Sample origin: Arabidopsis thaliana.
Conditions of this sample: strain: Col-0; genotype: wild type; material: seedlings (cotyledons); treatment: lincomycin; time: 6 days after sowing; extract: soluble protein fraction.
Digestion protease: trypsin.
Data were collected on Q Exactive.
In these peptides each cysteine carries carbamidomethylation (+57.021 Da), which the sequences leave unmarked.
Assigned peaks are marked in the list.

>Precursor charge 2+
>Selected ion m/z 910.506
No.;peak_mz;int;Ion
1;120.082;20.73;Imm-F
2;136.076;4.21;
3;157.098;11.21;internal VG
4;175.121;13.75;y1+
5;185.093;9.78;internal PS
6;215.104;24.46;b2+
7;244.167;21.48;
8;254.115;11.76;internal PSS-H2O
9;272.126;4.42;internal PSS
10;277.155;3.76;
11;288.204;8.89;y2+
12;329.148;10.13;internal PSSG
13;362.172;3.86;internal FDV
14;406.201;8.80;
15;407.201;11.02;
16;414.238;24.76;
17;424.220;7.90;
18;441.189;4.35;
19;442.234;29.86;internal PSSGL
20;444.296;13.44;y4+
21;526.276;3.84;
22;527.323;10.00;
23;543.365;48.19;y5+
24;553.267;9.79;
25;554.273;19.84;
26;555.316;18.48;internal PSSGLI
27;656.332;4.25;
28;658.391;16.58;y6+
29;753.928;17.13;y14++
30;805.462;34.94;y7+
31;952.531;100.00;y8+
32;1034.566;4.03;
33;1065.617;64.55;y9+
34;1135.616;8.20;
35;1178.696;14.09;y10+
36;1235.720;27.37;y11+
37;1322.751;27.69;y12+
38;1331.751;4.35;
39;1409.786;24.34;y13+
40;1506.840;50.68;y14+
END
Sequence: VDVPSSGLIFFDVGVLR
Conf.: confident, 99%
Not ruled out: none found
Monoisotopic mass: 1818.9880 Da
Intensity explained: 80%
Residues the ladder does not order: V1-D2, G14-V15